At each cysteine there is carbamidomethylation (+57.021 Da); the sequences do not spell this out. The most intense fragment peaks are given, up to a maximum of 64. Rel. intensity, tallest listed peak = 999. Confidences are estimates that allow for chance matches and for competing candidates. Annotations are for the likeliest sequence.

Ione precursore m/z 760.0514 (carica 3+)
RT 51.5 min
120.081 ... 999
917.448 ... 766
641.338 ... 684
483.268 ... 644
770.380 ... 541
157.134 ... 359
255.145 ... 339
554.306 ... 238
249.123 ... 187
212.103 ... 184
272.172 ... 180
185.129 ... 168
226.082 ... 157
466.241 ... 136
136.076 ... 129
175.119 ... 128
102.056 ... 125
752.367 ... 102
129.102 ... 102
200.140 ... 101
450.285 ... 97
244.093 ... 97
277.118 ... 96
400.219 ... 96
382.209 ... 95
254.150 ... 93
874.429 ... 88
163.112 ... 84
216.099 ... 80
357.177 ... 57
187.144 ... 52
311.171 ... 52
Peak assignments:
* 102.056 = immonium E
* 120.081 = immonium F
* 136.076 = immonium Y
* 157.134 = a2
* 175.119 = y1
* 185.129 = b2
* 212.103 = internal PN
* 216.099 = internal GSA
* 226.082 = internal EN-H2O
* 244.093 = internal EN
* 249.123 = internal FE-CO
* 255.145 = y2-NH3
* 272.172 = y2
* 277.118 = internal FE
* 311.171 = b4-H2O
* 357.177 = internal IEN
* 382.209 = b5-H2O
* 400.219 = b5
* 466.241 = y4-NH3
* 483.268 = y4
* 554.306 = y5
* 641.338 = y6
* 752.367 = y7-H2O
* 770.380 = y7
* 874.429 = b9-H2O
* 917.448 = y8
Proposed peptide: ALGSAIDYTIENIFESAPNPR
Estimated probability: 0.90
Modifications: none; Elemental formula: C101H156N26O34; Explained intensity: 93%; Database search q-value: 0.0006; Taxon: Equus caballus; Measured neutral mass: 2277.132 Da; Residues the ladder does not order: A1-L2, G3-A5, I6-I13, P18-N19

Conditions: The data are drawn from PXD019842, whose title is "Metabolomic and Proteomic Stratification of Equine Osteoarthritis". Source organism: Equus caballus. Sample conditions: material: synovial fluid; extract: native (no depletion). The proteins underwent trypsin digestion. Run on Q Exactive.